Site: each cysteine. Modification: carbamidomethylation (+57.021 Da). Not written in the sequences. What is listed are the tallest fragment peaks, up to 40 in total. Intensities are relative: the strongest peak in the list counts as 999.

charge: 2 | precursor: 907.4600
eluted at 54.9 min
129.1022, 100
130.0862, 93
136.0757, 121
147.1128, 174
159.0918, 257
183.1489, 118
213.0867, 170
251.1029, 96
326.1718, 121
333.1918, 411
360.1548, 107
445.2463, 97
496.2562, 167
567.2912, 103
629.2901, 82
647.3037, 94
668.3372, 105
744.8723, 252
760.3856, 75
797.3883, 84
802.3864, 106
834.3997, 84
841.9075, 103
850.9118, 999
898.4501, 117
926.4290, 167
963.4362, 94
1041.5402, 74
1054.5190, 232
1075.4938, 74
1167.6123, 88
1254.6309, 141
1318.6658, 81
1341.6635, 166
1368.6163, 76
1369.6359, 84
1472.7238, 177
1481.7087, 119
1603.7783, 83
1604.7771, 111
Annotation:
147.1128 → y1
333.1918 → y2
496.2562 → y3
567.2912 → y4
668.3372 → y5
797.3883 → y6
926.4290 → y7
1054.5190 → y8
1167.6123 → y9
1254.6309 → y10
1341.6635 → y11
744.8723 → y12(2+)
1603.7783 → y13
802.3864 → y13(2+)
850.9118 → y14(2+)
326.1718 → b3
647.3037 → b6
760.3856 → b7
1318.6658 → b12
1481.7087 → b13
834.3997 → b14(2+)
129.1022 → y1-H2O
130.0862 → y1-NH3
841.9075 → y14-H2O(2+)
629.2901 → b6-H2O
183.1489 → a2
898.4501 → parent-H2O(2+)
213.0867 → int(PD)
360.1548 → int(PDF)
136.0757 → Y immonium
159.0918 → W immonium
1604.7771 → y13+i
Likeliest peptide: IPDFSSLKEETAYWK
Probability: 0.90
Monoisotopic mass: 1812.8934 Da
Matched intensity: 87%
Neutral mass: 1812.905 Da
Order taken from the database: none

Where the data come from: Sample species: Homo sapiens. Fragmentation used: HCD.